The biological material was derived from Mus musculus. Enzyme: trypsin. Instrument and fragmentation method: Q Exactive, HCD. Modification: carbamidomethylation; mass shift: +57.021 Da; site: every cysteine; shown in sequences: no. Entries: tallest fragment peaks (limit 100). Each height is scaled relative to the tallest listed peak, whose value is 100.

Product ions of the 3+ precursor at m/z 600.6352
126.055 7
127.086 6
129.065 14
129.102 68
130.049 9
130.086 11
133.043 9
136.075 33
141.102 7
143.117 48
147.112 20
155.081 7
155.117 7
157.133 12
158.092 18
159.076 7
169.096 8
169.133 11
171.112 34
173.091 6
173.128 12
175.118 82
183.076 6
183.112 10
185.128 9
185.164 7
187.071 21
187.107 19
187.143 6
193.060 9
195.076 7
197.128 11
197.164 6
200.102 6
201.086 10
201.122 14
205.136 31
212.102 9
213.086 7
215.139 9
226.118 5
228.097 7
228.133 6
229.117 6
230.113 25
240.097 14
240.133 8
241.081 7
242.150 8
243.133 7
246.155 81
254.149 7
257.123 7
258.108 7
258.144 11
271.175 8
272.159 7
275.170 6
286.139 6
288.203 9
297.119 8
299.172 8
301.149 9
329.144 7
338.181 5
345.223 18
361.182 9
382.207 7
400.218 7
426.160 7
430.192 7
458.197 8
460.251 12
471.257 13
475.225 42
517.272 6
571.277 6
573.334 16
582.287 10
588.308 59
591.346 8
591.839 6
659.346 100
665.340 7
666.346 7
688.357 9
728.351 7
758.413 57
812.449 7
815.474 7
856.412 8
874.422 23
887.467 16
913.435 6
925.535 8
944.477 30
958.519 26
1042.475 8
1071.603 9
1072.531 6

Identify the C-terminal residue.
Arginine (R)

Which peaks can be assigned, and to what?
m/z 175.118: y1 +R
m/z 246.155: y2 +A
m/z 361.182: y3 +D
m/z 475.225: y4 +N
m/z 588.308: y5 +L
m/z 659.346: y6 +A
m/z 758.413: y7 +V
m/z 944.477: y9 +GE
m/z 1072.531: y10 +Q
m/z 171.112: b2 +AV
m/z 272.159: b3 +T
m/z 400.218: b4 +Q
m/z 471.257: b5 +A
m/z 728.351: b7 +EQ
m/z 856.412: b8 +Q
m/z 913.435: b9 +G
m/z 1042.475: b10 +E
m/z 158.092: y1-NH3
m/z 458.197: y4-NH3
m/z 571.277: y5-NH3
m/z 254.149: b3-H2O
m/z 382.207: b4-H2O
m/z 582.287: b6-H2O
m/z 143.117: a2
m/z 157.133: internal AL-CO
m/z 159.076: internal GE-CO
m/z 173.091: internal AE-CO
m/z 173.128: internal VT-CO
m/z 183.076: internal AE-H2O
m/z 183.112: internal VT-H2O
m/z 185.128: internal AL
m/z 187.071: internal GE
m/z 200.102: internal QA
m/z 201.086: internal AE
m/z 201.122: internal VT
m/z 212.102: internal TQ-H2O
m/z 228.133: internal LN
m/z 229.117: internal EV
m/z 230.113: internal TQ
m/z 240.097: internal EQ-H2O
m/z 257.123: internal QQ
m/z 258.108: internal EQ
m/z 286.139: internal GEV
m/z 299.172: internal ALN
m/z 301.149: internal TQA
m/z 329.144: internal QAE
m/z 430.192: internal TQAE

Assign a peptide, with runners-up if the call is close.
  AVTQAEQQGEVALNDAR [0.99]